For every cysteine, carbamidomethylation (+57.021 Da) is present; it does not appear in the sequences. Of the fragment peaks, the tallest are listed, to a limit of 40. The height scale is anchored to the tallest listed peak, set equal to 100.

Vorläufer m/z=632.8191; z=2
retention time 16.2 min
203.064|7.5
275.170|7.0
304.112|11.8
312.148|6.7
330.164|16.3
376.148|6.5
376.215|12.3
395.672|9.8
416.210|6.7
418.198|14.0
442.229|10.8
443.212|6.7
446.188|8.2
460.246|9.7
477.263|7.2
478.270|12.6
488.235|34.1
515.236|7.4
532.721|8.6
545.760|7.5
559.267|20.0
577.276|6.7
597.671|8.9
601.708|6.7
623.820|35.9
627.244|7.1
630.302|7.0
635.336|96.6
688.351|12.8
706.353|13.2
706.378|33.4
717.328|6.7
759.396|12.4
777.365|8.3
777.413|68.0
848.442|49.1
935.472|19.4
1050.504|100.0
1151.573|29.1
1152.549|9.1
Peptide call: ITDSAAASATTAGK
Conf.: high, 99%
PTMs: none
Molecular formula: C51H89N15O22
Monoisotopic mass: 1263.6307 Da
Backbone bonds with an ion: 11 of 13
Protein's organism: Caulobacter vibrioides
Neutral mass: 1263.624 Da
Specificity: one end was not made by the enzyme
Stretches of unproven order: A12-K14
Fragment matches: y_12 (1050.504) | y_7 (635.336) | y_9 (777.413) | y_10 (848.442) | parent-H2O++ (623.820) | b_5 (488.235) | y_8 (706.378) | y_13 (1151.573) | b_6 (559.267) | y_11 (935.472) | b_3 (330.164) | y_8-H2O (688.351) | y_9-H2O (759.396) | y_4 (376.215) | internal TDS (304.112) | y_5-NH3 (460.246) | internal DS (203.064) | y_5 (477.263) | y_3 (275.170) | b_7 (630.302) | y_10-NH3++ (416.210) | b_8 (717.328)

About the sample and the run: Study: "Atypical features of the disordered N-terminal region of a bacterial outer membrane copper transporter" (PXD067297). The sample comes from Caulobacter vibrioides NA1000. The sample: strain: NA1000; medium: PYE. Proteins were cut into peptides with trypsin. The instrument used was timsTOF Pro.